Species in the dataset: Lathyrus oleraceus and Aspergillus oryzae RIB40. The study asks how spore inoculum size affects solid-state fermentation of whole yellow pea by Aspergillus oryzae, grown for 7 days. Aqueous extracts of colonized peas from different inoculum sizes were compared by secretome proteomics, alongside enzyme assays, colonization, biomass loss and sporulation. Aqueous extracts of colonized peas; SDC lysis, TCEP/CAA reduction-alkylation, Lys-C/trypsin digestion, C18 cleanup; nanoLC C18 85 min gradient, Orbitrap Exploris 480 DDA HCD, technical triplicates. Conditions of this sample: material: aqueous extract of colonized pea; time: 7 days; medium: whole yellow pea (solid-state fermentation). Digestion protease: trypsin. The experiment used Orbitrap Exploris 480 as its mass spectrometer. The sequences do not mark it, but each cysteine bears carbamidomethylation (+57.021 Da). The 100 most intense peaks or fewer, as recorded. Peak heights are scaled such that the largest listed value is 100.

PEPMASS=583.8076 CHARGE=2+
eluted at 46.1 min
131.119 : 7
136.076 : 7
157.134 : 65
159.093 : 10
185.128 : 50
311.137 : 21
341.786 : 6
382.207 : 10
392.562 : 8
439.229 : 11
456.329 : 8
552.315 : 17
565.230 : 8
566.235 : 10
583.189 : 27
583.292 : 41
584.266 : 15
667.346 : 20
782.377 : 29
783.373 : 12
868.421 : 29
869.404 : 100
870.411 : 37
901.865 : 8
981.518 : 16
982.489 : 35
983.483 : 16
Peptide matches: {"ALISN[Deamidated]DIYTR": "firm"}
PTMs: deamidation on N5
Theoretical neutral mass: 1165.5979 Da
Explained intensity: 59%
Backbone bonds with an ion: 6 of 9
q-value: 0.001
Source protein: DNA, SC023 (AO090023000900, Q2UGB8)
Position in protein: 100-109
Measured neutral mass: 1165.601 Da
Assignments: 439.229: y3 | 552.315: y4 | 667.346: y5 | 782.377: y6 | 869.404: y7 | 982.489: y8 | 185.128: b2 | 157.134: a2 | 136.076: imm(Y) | 870.411: y7 isotope